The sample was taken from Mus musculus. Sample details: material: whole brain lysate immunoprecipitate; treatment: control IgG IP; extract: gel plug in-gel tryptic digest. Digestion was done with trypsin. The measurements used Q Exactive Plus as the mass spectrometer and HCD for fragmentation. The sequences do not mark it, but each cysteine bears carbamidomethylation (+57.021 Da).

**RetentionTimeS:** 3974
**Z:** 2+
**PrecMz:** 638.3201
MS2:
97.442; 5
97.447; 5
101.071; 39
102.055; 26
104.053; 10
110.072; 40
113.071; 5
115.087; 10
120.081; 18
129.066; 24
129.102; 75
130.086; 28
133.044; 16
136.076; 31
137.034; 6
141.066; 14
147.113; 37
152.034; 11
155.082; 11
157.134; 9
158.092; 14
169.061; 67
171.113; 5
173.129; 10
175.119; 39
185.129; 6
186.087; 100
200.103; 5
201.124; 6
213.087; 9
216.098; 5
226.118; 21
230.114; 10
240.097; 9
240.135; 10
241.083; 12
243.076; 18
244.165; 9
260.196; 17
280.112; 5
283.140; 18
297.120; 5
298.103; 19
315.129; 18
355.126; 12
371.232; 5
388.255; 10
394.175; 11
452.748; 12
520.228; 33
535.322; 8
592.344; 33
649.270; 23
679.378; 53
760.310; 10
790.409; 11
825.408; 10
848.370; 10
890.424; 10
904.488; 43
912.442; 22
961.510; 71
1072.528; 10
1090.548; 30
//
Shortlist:
1. GQEGPQSGFQLK | confident, 99%
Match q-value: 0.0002; Protein match: 480-kDa ankyrinG (Ank3, W6PPR4); Residues: 2691-2702
Interpreted peaks: [(186.087, "b2"), (129.102, "y1-18"), (961.510, "y9"), (169.061, "b2-17"), (679.378, "y6"), (904.488, "y8"), (101.071, "Q immonium"), (147.113, "y1"), (592.344, "y5"), (1090.548, "y10"), (130.086, "y1-17"), (102.055, "E immonium"), (226.118, "int PQ"), (298.103, "b3-17"), (315.129, "b3"), (120.081, "F immonium"), (283.140, "int GPQ"), (260.196, "y2"), (158.092, "a2"), (355.126, "b4-17"), (452.748, "y8^2+"), (155.082, "int GP"), (790.409, "y7-17"), (388.255, "y3"), (535.322, "y4"), (371.232, "y3-17"), (297.120, "b3-18"), (216.098, "int QS")]